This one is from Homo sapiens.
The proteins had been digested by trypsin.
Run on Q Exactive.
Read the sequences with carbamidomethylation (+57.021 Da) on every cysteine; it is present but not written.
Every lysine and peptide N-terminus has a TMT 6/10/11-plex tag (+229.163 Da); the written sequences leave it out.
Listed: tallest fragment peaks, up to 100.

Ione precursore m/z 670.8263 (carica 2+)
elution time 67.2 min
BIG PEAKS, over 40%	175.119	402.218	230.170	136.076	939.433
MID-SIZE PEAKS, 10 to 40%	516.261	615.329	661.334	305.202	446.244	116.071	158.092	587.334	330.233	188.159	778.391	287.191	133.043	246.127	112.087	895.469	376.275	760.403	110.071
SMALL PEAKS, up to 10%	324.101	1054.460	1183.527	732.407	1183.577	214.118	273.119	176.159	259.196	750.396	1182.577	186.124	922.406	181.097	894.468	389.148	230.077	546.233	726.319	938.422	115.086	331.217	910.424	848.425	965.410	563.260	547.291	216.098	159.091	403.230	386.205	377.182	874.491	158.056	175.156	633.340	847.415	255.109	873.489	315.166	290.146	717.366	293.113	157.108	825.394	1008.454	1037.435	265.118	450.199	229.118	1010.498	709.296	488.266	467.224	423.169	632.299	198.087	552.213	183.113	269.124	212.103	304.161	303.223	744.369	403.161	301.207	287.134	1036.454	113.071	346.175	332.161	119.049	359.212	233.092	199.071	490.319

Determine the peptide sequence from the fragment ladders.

Precursor m/z 670.8263 at 2+ works out to 1339.638 Da neutral mass.

The y series is read from the C-terminus and starts from water plus a proton (19.018):
y1 175.119: +156.101 = R
y2 290.146: +115.027 = D
y3 403.230: +113.084 = L/I
y4 563.260: +160.030 = C(+57.02)
y5 726.319: +163.059 = Y
y6 825.394: +99.075 = V
y7 939.433: +114.039 = N
y8 1054.460: +115.027 = maybe D
Delta mass, final y ion to intact peptide (MH+): 286.19 = G with the terminal +229.16

b series | from N-terminus | start H+ (1.007):
b1 287.191: +286.184 = G with the terminal +229.16
b2 402.218: +115.027 = maybe D
b3 516.261: +114.043 = N
b4 615.329: +99.068 = V
b5 778.391: +163.062 = Y
b6 938.422: +160.031 = C(+57.02)
From the last b ion to the whole peptide (MH+ - H2O): 384.21 = unidentified residues

Partial sequence: G[gap 115.027]NVYCLDR. Each L may be isoleucine.

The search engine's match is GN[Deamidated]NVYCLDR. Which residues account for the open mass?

N[Deamidated] weighs 115.027, for the gap of 115.027.
The peptide's calculated mass is 1339.639 Da.

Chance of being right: 0.99
Peaks accounted for: 175.119 y1, 402.218 b2, 230.170 intact tag, 136.076 immonium Y, 939.433 y7, 516.261 b3, 615.329 b4, 158.092 y1-NH3, 587.334 a4, 778.391 b5, 287.191 b1, 133.043 immonium C(cam), 112.087 immonium R-NH3, 324.101 internal-YC, 1054.460 y8, 214.118 internal-NV, 273.119 y2-NH3, 259.196 a1, 750.396 a5, 186.124 internal-NV-CO, 922.406 y7-NH3, 389.148 internal-CLD, 230.077 internal-N[Deamidated]N, 546.233 y4-NH3, 726.319 y5, 938.422 b6, 910.424 a6, 563.260 y4, 403.230 y3, 386.205 y3-NH3, 377.182 internal-NVY, 290.146 y2, 157.108 y1-H2O, 825.394 y6, 1037.435 y8-NH3, 229.118 internal-LD, 709.296 y5-NH3, 488.266 a3, 423.169 internal-VYC, 552.213 internal-YCLD, 1036.454 y8-H2O